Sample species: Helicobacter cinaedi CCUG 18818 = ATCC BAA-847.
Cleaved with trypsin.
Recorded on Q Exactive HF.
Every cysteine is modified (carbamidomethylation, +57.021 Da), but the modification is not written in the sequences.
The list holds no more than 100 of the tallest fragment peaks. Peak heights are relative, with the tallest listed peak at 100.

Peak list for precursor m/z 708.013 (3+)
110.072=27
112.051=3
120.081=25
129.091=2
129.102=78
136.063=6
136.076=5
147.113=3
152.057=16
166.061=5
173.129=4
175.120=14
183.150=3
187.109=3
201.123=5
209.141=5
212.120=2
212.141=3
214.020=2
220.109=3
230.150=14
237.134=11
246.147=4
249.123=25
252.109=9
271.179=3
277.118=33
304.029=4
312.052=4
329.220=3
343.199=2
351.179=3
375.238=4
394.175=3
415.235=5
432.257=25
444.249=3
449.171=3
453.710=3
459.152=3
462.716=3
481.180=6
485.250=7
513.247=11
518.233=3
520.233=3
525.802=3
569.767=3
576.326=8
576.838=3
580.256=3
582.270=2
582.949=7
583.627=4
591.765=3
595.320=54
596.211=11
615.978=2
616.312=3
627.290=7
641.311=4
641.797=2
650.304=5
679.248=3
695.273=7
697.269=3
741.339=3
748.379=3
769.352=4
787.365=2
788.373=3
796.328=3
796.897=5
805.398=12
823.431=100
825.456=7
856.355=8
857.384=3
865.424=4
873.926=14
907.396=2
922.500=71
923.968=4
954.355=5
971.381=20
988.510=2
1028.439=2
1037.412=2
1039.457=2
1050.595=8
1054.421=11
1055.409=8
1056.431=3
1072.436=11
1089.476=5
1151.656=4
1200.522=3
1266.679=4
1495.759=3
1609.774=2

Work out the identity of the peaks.
y(1) 175.120
y(3) 375.238
y(4) 432.257
y(5) 595.320
y(7) 823.431
y(8) 922.500
y(9) 1050.595
y(9)^2 525.802
y(10) 1151.656
y(10)^2 576.326
y(11) 1266.679
y(13) 1495.759
y(13)^2 748.379
y(14) 1609.774
y(14)^2 805.398
y(15)^2 873.926
y(16)^3 615.978
b(2) 277.118
b(4) 513.247
b(5) 627.290
b(6) 741.339
b(7) 856.355
b(8) 971.381
b(9) 1072.436
b(10) 1200.522
b(11)^2 650.304
y(2)-17 271.179
y(4)-17 415.235
y(14)-17^2 796.897
y(15)-17^2 865.424
b(8)-17 954.355
b(9)-18 1054.421
b(9)-17 1055.409
b(10)-18^2 591.765
b(11)-17^2 641.797
a(2) 249.123
a(4) 485.250
int. SI-28 173.129
int. SI 201.123
int. VH-28 209.141
int. TK-18 212.141
int. TK 230.150
int. VH 237.134
int. HN 252.109
int. TKV 329.220
int. KVD 343.199
int. VHN 351.179
int. DTKV 444.249
int. HNND 481.180
Imm-H 110.072
Imm-F 120.081
Imm-Y 136.076
y(16)^3 13C 616.312

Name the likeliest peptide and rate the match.
FEVHNNDDTKVDIYGSIR - 0.99